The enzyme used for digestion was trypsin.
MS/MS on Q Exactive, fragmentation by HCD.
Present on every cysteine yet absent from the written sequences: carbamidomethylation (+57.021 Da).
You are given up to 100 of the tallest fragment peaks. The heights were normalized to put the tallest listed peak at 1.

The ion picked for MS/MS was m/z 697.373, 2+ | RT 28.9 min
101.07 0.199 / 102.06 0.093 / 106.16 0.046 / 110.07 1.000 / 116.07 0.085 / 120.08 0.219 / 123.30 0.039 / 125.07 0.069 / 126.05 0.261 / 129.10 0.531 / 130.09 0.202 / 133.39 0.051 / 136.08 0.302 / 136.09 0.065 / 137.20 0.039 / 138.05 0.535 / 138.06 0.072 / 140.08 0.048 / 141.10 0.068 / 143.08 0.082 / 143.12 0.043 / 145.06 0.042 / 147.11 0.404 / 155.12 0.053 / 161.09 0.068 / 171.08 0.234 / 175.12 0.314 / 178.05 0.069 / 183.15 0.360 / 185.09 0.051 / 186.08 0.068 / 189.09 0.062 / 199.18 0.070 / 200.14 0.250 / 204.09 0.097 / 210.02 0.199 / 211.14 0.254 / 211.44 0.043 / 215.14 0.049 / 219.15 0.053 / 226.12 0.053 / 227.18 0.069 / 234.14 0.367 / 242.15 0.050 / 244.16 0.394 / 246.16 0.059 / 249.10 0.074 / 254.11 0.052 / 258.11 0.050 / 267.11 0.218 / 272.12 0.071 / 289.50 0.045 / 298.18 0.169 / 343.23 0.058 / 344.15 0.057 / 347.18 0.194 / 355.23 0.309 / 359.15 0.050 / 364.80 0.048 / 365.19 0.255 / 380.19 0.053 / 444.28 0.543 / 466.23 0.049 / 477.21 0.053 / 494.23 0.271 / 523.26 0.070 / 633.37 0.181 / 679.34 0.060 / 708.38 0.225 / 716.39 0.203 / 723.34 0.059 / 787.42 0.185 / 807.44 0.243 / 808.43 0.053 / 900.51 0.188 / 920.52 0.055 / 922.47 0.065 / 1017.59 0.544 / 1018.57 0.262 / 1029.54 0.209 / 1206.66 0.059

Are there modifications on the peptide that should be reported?
Nope.

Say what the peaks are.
[(102.06, "imm. E"), (110.07, "imm. H"), (129.10, "y1-H2O"), (130.09, "y1-NH3"), (147.11, "y1"), (200.14, "a2"), (226.12, "internal GAP"), (234.14, "y2"), (298.18, "internal PLS"), (347.18, "b3-H2O"), (365.19, "b3"), (380.19, "internal LHE"), (444.28, "y4"), (477.21, "b4-NH3"), (494.23, "b4"), (716.39, "y8"), (787.42, "y9"), (900.51, "y10"), (1029.54, "y11")]

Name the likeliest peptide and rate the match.
NLHEIASGGAPLSK
ID confidence: secure
Close rivals: nothing close

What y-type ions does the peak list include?
y1, y2, y4, y8, y9, y10 and y11.

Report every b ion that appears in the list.
b3 and b4.